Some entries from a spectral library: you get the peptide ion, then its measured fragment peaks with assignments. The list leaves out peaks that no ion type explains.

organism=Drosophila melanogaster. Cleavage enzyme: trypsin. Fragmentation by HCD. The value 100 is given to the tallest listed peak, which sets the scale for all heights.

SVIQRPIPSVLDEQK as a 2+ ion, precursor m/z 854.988
101.072	31	immonium Q
129.103	98	y1-H2O+
130.087	36	y1-NH3+
147.113	47	y1+
159.113	24	a2+
187.108	28	b2+
257.162	30	y2-H2O+
258.146	62	y2-NH3+
275.172	51	y2+
386.204	41	y3-H2O+
404.215	36	y3+
512.270	22	int. PSVLD
519.244	27	y4+
584.352	35	b5+
632.329	32	y5+
653.389	19	b12++
731.397	20	y6+
766.499	28	a7+
794.490	100	b7+
846.474	29	prec-NH3++
915.481	52	y8+
978.583	21	b9+
1049.646	36	a10+
1077.642	46	b10+
1125.614	42	y10+
1190.726	54	b11+
1305.761	95	b12+
1406.806	21	a13+
1409.790	17	y12+
1434.797	92	b13+
1562.857	36	b14+
Conf.: almost certain, 99%

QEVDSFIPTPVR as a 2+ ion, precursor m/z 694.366
101.072	14	a1+
120.082	30	immonium F
175.120	17	y1+
197.129	8	int. PV
215.103	8	int. VD
230.114	11	a2+
240.099	24	b2-H2O+
258.109	20	b2+
339.167	10	b3-H2O+
340.152	8	b3-NH3+
354.215	8	y3-NH3+
357.178	6	b3+
371.240	8	y3+
454.196	13	b4-H2O+
455.178	12	b4-NH3+
542.212	11	b5-NH3+
569.344	100	y5+
682.427	27	y6+
685.363	13	prec-H2O++
801.377	10	b7-H2O+
829.500	18	y7+
916.530	30	y8+
1031.559	37	y9+
1130.629	35	y10+
Conf.: almost certain, 99%